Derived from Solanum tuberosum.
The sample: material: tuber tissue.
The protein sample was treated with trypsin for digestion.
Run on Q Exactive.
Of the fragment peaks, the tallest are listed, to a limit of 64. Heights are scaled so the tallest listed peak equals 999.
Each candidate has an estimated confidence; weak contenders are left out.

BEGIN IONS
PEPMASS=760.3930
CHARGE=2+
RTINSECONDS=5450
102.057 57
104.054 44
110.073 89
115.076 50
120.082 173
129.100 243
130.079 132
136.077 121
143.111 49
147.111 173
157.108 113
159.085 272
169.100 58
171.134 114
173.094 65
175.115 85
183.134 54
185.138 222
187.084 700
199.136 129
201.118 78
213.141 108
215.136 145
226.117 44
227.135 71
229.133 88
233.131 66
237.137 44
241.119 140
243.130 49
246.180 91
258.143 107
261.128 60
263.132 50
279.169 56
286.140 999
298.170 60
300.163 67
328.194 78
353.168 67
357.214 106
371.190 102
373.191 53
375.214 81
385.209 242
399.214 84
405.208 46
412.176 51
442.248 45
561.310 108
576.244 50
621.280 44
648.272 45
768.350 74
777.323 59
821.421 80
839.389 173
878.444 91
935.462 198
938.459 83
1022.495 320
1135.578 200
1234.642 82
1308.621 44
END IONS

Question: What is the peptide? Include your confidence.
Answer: DAVVLSGGPYWEVK
Chance of being right: 99%

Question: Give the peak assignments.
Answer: 147.11 = y1, 246.18 = y2, 561.31 = y4, 821.42 = y6, 878.44 = y7, 935.46 = y8, 1022.50 = y9, 1135.58 = y10, 1234.64 = y11, 286.14 = b3, 385.21 = b4, 357.21 = y3-H2O, 258.14 = a3, 576.24 = int PYWE, 136.08 = immonium Y

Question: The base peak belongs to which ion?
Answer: m/z: 286.140 | Ion: b3 | Description: the first 3 residues (DAV), charge 1+

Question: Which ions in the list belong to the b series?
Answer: b3 and b4.

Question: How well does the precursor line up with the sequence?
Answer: The theoretical value, m/z 760.3932, yields a relative error of -0.3 ppm.

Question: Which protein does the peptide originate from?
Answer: Peroxidase (LOC102590326, M1BC20), residues 129 to 142; the same sequence is also encoded elsewhere (other genes: 1).